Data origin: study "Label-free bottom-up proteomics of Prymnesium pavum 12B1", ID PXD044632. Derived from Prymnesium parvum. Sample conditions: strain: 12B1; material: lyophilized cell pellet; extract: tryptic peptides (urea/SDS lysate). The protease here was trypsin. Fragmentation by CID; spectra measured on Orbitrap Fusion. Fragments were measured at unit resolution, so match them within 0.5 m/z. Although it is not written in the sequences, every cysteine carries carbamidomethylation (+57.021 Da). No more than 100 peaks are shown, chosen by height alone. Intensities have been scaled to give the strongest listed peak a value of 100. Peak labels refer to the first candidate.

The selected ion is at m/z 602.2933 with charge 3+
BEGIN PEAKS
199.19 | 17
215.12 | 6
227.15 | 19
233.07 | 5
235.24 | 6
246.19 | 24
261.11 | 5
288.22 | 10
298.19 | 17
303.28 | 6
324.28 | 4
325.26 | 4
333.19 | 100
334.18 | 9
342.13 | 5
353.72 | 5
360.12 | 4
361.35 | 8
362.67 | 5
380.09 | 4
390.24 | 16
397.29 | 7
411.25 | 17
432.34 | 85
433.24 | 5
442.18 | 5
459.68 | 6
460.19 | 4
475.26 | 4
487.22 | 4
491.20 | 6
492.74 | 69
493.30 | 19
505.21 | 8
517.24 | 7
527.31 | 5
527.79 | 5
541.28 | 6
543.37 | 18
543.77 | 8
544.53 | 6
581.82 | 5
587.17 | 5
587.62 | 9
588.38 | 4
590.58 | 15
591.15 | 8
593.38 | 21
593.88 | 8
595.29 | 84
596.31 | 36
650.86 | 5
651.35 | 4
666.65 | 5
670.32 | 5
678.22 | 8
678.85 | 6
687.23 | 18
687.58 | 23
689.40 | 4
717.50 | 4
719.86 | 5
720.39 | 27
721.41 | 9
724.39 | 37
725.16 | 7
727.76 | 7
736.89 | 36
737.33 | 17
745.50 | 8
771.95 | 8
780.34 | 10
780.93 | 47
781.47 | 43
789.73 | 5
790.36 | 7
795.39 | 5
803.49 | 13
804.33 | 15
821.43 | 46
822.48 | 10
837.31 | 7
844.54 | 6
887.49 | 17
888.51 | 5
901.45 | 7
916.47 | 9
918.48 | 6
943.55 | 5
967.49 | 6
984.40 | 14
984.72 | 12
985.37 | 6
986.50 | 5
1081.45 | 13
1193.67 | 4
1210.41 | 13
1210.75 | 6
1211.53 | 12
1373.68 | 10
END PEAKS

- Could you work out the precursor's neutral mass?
  1803.858 Da; that is (m/z − 1.00728) times 3.

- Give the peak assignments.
  y2 +AR (246.19), y3 +S (333.19), y4 +V (432.34), y5 +Y (595.29), y5²⁺ (298.19), y6 +E (724.39), y6²⁺ (362.67), y7 +Y (887.49), y8 +P (984.40), y8²⁺ (492.74), y9²⁺ +T (543.37), y11²⁺ +TN (650.86), b2 +IL (227.15), b4 +DY (505.21), b6 +TN (720.39), b7 +T (821.43), b7²⁺ (411.25), b8 +P (918.48), b9 +Y (1081.45), b9²⁺ (541.28), b11 +EY (1373.68), b11²⁺ (687.58), b12²⁺ +V (736.89), b13²⁺ +S (780.34), y8-NH3 (967.49), b3-H2O (324.28), b8-NH3 (901.45), a2 (199.19), y4+i (433.24), y5+i (596.31), b6+i (721.41), b7+i (822.48), y7+i (888.51)

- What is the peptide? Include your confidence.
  {"ILDYTNTPYEYVSAR": "secure, 99%"}

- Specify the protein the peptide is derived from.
  GST N-terminal domain-containing protein (AB1Y20_001968, A0AB34J7R3), residues 20 to 34.

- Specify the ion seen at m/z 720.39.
  Ion: b6. m/z: 720.39. Corresponds to the first 6 residues (ILDYTN), charge 1+.

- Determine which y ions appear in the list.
  y2, y3, y4, y5, y6, y7, y8, y9 and y11.